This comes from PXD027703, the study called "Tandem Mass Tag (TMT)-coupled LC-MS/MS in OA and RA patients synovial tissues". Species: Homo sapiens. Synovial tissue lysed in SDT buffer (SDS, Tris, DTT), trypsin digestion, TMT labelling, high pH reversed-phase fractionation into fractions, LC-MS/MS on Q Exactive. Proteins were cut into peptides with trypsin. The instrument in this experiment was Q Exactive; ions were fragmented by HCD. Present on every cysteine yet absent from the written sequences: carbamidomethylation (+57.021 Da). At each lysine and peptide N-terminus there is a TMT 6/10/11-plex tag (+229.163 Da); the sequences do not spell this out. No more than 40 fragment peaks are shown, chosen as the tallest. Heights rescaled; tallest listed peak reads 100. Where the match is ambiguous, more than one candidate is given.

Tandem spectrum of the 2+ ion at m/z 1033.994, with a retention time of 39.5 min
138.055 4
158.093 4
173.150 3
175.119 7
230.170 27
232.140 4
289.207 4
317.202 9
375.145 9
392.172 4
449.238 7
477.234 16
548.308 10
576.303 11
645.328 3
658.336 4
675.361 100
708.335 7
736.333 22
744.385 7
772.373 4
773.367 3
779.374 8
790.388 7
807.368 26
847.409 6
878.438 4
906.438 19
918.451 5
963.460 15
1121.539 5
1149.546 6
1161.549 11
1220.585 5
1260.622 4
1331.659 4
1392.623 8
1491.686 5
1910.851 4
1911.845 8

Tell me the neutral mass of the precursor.
With 1.00728 as the proton mass, (m/z − 1.00728) × 2 = 2065.973 Da.

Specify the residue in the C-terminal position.
Arginine, written R.

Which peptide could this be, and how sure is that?
SCVCAVGWAGN(+0.98)GILCGR (confidence 99%)

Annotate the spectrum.
y6+ at 675.361 | cleaved tag at 230.170 | b5+ at 807.368 | b4+ at 736.333 | b6+ at 906.438 | b2+ at 477.234 | b7+ at 963.460 | y11+ at 1161.549 | b3+ at 576.303 | a3+ at 548.308 | y3-NH3+ at 375.145 | b1+ at 317.202 | b11+ at 1392.623 | a5+ at 779.374 | y7+ at 790.388 | a4+ at 708.335 | a2+ at 449.238 | y1+ at 175.119 | y8+ at 847.409 | b8+ at 1149.546 | a8+ at 1121.539 | y14+ at 1491.686 | b9+ at 1220.585 | y9+ at 918.451 | a6+ at 878.438 | y12+ at 1260.622 | y13+ at 1331.659 | a1+ at 289.207 | y3+ at 392.172 | y2+ at 232.140 | y6-NH3+ at 658.336 | y1-NH3+ at 158.093 | y7-NH3+ at 773.367

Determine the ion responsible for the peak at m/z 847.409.
The ion observed at m/z 847.409 is y8+. It represents the last 8 residues (GNGILCGR), charge 1+.

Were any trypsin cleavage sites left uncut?
Missed sites: 0.

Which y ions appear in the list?
y1, y2, y3, y6, y7, y8, y9, y11, y12, y13 and y14.

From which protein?
Cartilage oligomeric matrix protein (COMP, P49747), residues 252 to 268.